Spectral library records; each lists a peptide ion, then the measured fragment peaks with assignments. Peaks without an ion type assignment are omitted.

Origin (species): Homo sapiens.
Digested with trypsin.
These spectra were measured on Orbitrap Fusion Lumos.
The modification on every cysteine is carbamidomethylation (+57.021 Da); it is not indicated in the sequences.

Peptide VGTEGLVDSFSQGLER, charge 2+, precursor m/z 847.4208
175.119 184 [y1]
187.071 64 [int. EG]
474.270 90 [y4]
539.282 125 [b6-H2O]
689.366 140 [y6]
836.431 147 [y7]
906.434 113 [y8-NH3]
923.460 555 [y8]
1038.484 1000 [y9]
1137.553 812 [y10]
1250.642 205 [y11]
1307.660 450 [y12]
Conf.: almost certain

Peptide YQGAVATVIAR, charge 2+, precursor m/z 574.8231
136.075 526 [imm Y]
175.118 143 [y1]
228.134 59 [int. GAV]
275.102 114 [b2-NH3]
292.129 228 [b2]
349.151 101 [b3]
559.356 102 [y5]
630.392 279 [y6]
729.465 200 [y7]
800.504 60 [y8]
857.518 1000 [y9]
968.551 112 [y10-NH3]
Conf.: almost certain